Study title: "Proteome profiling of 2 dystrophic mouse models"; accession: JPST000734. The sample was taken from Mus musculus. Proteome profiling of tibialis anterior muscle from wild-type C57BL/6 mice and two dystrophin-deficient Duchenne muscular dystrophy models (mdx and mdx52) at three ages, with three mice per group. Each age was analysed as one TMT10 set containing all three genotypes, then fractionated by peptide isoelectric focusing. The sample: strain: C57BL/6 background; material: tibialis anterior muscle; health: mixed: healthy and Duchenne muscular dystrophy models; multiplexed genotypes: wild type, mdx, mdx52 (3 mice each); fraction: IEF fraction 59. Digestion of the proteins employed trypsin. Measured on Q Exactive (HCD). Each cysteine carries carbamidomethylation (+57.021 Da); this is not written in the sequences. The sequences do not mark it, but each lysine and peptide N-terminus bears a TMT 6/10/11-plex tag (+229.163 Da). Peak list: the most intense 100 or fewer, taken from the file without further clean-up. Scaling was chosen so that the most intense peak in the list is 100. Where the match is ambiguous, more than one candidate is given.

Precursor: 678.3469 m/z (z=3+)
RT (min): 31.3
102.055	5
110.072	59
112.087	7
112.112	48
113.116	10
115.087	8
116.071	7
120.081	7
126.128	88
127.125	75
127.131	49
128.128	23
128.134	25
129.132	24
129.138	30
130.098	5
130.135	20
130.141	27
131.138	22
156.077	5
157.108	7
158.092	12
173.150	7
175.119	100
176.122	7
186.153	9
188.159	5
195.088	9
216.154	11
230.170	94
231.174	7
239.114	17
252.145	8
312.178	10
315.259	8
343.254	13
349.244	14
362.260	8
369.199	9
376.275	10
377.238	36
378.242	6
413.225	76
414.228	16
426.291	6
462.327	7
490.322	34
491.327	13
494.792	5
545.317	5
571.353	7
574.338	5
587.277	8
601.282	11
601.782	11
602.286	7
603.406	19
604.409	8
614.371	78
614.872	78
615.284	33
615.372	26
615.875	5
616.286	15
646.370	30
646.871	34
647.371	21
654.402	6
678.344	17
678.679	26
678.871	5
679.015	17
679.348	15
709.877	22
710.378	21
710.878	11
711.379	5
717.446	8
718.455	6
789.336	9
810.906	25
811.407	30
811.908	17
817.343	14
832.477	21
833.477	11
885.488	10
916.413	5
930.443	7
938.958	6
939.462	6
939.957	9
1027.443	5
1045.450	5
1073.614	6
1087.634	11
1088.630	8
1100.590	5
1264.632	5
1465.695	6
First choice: FIINDREVSDSDTHR (99%)
Mods: only the fixed ones
Theoretical neutral mass: 2032.0177 Da
Mass error: +0.6 ppm
Share of listed intensity explained: 70%
Cleavages seen: 12 of 14
Organism: Mus musculus
Precursor neutral mass: 2032.019 Da
Residues the ladder does not order: S9-D10, S11-D12
Annotation:
102.055: immonium E
110.072: immonium H
112.087: immonium R-NH3
120.081: immonium F
126.128: reporter ion
127.125: reporter ion
127.131: reporter ion
128.128: reporter ion
128.134: reporter ion
129.132: reporter ion
129.138: reporter ion
130.135: reporter ion
130.141: reporter ion
131.138: reporter ion
157.108: y1-H2O
158.092: y1-NH3
175.119: y1
176.122: y1 isotope
230.170: whole tag
231.174: whole tag isotope
239.114: int. TH
312.178: y2
349.244: a1
377.238: b1
378.242: b1 isotope
413.225: y3
414.228: y3 isotope
462.327: a2
490.322: b2
491.327: b2 isotope
494.792: b6^2+
601.282: y10^2+
601.782: y10^2+ isotope
602.286: y10^2+ 2nd isotope
603.406: b3
604.409: b3 isotope
615.284: y5
616.286: y5 isotope
678.344: precursor^3+
678.679: precursor^3+ isotope
679.015: precursor^3+ 2nd isotope
679.348: precursor^3+ 3rd isotope
709.877: b10^2+
710.378: b10^2+ isotope
710.878: b10^2+ 2nd isotope
711.379: b10^2+ 3rd isotope
717.446: b4
718.455: b4 isotope
810.906: b12^2+
811.407: b12^2+ isotope
811.908: b12^2+ 2nd isotope
817.343: y7
832.477: b5
833.477: b5 isotope
916.413: y8
1027.443: y9-H2O
1045.450: y9
1100.590: b7-NH3